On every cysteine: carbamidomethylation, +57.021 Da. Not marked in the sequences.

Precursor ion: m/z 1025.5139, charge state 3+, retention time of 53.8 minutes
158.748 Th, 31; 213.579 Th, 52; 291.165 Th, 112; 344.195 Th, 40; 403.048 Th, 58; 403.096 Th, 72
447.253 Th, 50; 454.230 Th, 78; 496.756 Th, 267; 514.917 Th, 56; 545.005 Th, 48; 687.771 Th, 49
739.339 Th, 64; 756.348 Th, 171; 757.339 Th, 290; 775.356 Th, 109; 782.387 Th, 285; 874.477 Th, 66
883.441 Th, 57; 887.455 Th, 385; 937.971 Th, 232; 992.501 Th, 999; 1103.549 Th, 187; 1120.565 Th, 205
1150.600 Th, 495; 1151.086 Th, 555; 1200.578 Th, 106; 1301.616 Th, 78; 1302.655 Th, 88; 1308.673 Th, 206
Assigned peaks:
ion	m/z
y3 +GSK	291.165
y5 +GV	447.253
y10	992.501
y10 2+	496.756
y11 +Q	1120.565
y15 2+	782.387
y17 2+ +PL	887.455
y18 2+ +T	937.971
y23 2+	1150.600
y11-NH3	1103.549
y13-H2O	1302.655
b8-H2O	756.348
b8-NH3	757.339
internal PLNE	454.230
Interpretation: SNTPTSSVPSAAVTPLNESLQPLGDYGVGSK as its M+1 isotope
Estimated confidence: 0.70
Other contenders: SN(deam)TPTSSVPSAAVTPLNESLQPLGDYGVGSK, probability 0.20
Deamidation and a 13C precursor both add about 1 Da.
Organism: Homo sapiens | Neutral mass: 3073.520 Da (M+1 peak)

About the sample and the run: Sample from Homo sapiens. Peptides were produced with trypsin as the protease. MS2 fragmentation method: HCD.